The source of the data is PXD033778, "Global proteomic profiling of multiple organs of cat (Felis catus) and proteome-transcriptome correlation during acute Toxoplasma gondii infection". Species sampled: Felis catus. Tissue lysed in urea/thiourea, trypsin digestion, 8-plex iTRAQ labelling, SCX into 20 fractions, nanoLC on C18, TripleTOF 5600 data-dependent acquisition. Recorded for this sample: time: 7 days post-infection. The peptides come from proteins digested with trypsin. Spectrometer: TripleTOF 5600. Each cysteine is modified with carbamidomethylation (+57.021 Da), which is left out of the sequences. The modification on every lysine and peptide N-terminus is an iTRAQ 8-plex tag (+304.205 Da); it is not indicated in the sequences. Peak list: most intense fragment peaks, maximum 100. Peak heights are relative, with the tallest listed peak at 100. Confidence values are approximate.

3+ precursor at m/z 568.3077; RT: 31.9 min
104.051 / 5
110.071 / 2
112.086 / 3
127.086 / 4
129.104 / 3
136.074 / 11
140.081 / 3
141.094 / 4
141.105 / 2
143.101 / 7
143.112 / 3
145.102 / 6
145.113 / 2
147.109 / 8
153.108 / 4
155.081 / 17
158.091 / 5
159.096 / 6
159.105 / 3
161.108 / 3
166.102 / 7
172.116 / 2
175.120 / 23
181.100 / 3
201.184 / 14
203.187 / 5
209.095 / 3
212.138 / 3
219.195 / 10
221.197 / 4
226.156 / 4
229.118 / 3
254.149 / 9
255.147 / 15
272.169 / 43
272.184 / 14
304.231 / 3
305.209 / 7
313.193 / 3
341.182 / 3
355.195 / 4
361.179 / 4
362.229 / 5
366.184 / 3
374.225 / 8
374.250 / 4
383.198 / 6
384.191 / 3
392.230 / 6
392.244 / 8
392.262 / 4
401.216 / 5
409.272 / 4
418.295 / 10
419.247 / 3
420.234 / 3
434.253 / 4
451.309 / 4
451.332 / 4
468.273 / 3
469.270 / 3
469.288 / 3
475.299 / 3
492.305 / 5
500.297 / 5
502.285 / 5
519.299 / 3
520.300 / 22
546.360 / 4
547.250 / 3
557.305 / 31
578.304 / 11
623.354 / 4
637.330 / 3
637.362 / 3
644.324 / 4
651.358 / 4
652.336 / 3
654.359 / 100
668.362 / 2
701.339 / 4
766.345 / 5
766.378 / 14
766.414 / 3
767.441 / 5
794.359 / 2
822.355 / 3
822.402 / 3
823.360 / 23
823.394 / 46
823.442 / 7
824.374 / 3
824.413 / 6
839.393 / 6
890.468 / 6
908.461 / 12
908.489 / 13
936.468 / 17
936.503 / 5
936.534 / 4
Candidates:
  SQMDGLIPGVEPR, 99%
Explained intensity: 52% | Backbone bonds with an ion: 10 of 12 | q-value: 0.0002 | From protein: Nop domain-containing protein (NOP58, A0ABI7ZJD9) | Residues: 128-140 | Precursor neutral mass: 1701.901 Da
Peak labels: Imm-M at 104.051, Imm-R-NH3 at 112.086, internal PG-CO at 127.086, internal PG at 155.081, y1-NH3 at 158.091, y1 at 175.120, internal VE at 229.118, internal PGV at 254.149, y2-NH3 at 255.147, y2 at 272.169, y3-H2O at 383.198, y3-NH3 at 384.191, b1 at 392.244, y3 at 401.216, y9 2+ at 469.270, a2 at 492.305, b2-H2O at 502.285, b2 at 520.300, y5 at 557.305, a3 at 623.354, y6-NH3 at 637.330, y6 at 654.359, b4 at 766.378, y7 at 767.441, b5 at 823.394, b6 at 936.468